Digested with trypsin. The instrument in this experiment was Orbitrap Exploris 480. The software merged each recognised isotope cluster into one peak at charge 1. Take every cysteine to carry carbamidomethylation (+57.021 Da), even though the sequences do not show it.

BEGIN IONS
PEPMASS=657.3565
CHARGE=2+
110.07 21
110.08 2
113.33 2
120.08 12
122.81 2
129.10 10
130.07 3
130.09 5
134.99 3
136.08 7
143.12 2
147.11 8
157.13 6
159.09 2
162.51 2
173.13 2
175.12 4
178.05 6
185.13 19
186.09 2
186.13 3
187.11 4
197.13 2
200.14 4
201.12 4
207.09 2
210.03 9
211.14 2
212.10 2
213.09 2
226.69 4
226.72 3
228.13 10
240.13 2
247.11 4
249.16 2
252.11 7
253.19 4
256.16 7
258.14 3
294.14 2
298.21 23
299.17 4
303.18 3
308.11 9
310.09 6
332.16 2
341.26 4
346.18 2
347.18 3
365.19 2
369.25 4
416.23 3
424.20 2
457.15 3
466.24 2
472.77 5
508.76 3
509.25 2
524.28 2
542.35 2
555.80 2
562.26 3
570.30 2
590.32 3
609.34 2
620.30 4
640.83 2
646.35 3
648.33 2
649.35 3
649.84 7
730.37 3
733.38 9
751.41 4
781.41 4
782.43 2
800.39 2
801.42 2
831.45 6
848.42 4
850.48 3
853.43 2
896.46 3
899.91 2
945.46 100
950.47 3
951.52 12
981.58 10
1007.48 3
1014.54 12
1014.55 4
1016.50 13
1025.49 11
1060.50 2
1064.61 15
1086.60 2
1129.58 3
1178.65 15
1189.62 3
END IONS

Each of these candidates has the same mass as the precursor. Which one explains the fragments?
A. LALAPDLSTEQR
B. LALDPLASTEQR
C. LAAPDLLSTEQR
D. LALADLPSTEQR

Candidate A.

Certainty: 99%
Identified fragments: 175.12 y1+ +R; 303.18 y2+ +Q; 620.30 y5+ +STE; 733.38 y6+ +L; 848.42 y7+ +D; 945.46 y8+ +P; 1016.50 y9+ +A; 508.76 y9++; 1129.58 y10+ +L; 185.13 b2+ +LA; 298.21 b3+ +L; 369.25 b4+ +A; 157.13 a2+; 341.26 a4+